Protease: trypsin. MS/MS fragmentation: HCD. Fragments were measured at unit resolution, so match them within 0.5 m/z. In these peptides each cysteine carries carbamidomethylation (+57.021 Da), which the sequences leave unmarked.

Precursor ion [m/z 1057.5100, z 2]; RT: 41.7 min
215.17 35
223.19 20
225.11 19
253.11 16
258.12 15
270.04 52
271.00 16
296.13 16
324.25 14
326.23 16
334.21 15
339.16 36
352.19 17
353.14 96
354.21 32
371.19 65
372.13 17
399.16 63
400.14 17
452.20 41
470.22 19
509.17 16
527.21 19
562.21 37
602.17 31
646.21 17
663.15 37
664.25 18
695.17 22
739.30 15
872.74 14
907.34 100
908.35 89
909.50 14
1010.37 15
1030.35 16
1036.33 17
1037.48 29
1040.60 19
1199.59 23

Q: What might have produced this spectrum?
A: GVLTVGTEGTYEPFTYHDK (near certain)

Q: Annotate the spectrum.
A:
253.11 → b3-NH3
270.04 → b3
353.14 → b4-H2O
354.21 → b4-H2O isotope
371.19 → b4
372.13 → b4 isotope
399.16 → y3
400.14 → y3 isotope
452.20 → b5-H2O
470.22 → b5
509.17 → b6-H2O
527.21 → b6
562.21 → y4
646.21 → y5-NH3
663.15 → y5
664.25 → y5 isotope
739.30 → b8-H2O
907.34 → y7
1036.33 → y8
1199.59 → y9

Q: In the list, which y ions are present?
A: y3, y4, y5, y7, y8 and y9.

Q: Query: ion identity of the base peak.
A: m/z 907.34 = y7; the last 7 residues (PFTYHDK), charge 1+.

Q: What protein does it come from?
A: L-cystine-binding protein TcyA (tcyA, P42199), residues 45 to 63.

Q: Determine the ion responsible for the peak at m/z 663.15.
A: The signal at m/z 663.15 is annotated y5: the last 5 residues (TYHDK), charge 1+.